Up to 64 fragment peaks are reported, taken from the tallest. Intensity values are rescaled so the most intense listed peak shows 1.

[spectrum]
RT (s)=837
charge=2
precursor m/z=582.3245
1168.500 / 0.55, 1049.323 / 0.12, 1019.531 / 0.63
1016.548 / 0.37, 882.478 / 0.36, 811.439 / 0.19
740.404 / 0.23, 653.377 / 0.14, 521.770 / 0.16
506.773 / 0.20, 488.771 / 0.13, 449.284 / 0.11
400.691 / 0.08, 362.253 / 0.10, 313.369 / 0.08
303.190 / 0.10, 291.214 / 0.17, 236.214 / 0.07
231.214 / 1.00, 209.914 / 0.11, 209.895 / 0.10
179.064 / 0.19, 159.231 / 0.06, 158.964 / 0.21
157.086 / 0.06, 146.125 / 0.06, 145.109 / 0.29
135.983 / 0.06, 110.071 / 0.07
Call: [iTRAQ4plex]-HAASGFSAK[iTRAQ4plex] (0.99)
PTMs: an iTRAQ 4-plex tag on the N-terminus and an iTRAQ 4-plex tag on K9; Elemental formula: C46[13C]6H82N14[15N]2O14; Calculated mass: 1162.6338 Da; Explained intensity: 28%; Cleavages seen: 7 of 8; Order taken from the database: G5-F6
Peak assignments: 291.214 y1 | 362.253 y2 | 449.284 y3 | 653.377 y5 | 740.404 y6 | 811.439 y7 | 882.478 y8 | 110.071 H immonium | 145.109 intact tag

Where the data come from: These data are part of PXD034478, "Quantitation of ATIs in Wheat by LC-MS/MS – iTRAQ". Species listed for the study: Triticum aestivum and Triticum turgidum subsp. durum. Sample details: material: wholemeal flour (grain); extract: total extractable protein (50% 1-propanol, Tris-HCl, DTT), tryptic peptides; itraq mix: control cultivar (114, 116) and ATI-silenced line (115, 117). Protease used: trypsin. The mass spectrometer used for acquisition was Q Exactive HF.